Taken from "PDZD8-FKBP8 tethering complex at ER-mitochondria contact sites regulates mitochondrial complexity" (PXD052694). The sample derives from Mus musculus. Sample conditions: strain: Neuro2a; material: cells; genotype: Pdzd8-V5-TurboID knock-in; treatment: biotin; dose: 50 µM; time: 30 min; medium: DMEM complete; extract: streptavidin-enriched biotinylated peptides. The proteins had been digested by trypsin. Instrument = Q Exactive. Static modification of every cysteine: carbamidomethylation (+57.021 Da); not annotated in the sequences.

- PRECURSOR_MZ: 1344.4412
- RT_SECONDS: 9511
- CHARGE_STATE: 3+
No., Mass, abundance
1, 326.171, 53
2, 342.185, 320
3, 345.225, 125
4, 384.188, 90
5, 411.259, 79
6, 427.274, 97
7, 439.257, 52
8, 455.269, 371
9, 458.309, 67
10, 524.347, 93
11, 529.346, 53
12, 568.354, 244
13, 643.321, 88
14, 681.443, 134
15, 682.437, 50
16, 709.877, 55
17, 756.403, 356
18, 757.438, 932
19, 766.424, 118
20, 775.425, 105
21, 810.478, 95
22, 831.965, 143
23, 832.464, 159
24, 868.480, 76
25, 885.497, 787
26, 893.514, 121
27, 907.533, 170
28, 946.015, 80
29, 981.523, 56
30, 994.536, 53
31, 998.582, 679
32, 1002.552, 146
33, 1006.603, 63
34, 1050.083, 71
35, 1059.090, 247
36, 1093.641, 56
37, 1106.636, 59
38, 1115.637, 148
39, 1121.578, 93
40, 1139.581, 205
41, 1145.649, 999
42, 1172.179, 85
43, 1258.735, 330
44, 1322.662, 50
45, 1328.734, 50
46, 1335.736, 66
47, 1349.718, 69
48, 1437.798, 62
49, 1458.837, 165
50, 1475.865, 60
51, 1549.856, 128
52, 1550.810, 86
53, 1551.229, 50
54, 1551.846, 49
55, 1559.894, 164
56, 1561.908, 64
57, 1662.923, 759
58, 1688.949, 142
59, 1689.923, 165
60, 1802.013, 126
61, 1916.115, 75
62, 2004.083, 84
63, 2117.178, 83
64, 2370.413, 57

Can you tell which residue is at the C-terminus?
R = arginine.

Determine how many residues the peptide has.
Residues: 37.

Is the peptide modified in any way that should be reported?
No modifications to list.

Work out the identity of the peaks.
| m/z | ion |
|---|---|
| 342.185 | internal IPM |
| 345.225 | y3 |
| 384.188 | internal PQGT |
| 411.259 | internal PISL |
| 455.269 | internal LIPM |
| 458.309 | y4 |
| 524.347 | internal PISLI |
| 529.346 | y5 |
| 568.354 | internal PMLII |
| 643.321 | b6 |
| 709.877 | b14-H2O²⁺ |
| 756.403 | b7 |
| 757.438 | y7 |
| 766.424 | b15-H2O²⁺ |
| 775.425 | b15²⁺ |
| 831.965 | b16²⁺ |
| 832.464 | b16²⁺+i |
| 868.480 | y8-NH3 |
| 885.497 | y8 |
| 946.015 | b18²⁺ |
| 981.523 | b9 |
| 998.582 | y9 |
| 1002.552 | b19²⁺ |
| 1050.083 | b20-H2O²⁺ |
| 1059.090 | b20²⁺ |
| 1106.636 | b21-H2O²⁺ |
| 1115.637 | b21²⁺ |
| 1121.578 | b11-H2O |
| 1139.581 | b11 |
| 1145.649 | y10 |
| 1172.179 | b22²⁺ |
| 1258.735 | y11 |
| 1328.734 | y12-NH3 |
| 1349.718 | b13 |
| 1458.837 | y13 |
| 1549.856 | b15 |
| 1559.894 | y14 |
| 1662.923 | b16 |
| 1688.949 | y15 |
| 1802.013 | y16 |
| 2004.083 | b19 |
| 2117.178 | b20 |

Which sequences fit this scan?
1. SSLAHFLPQGTPISLIPMLIIIETISLFIQPMALAVR | 0.90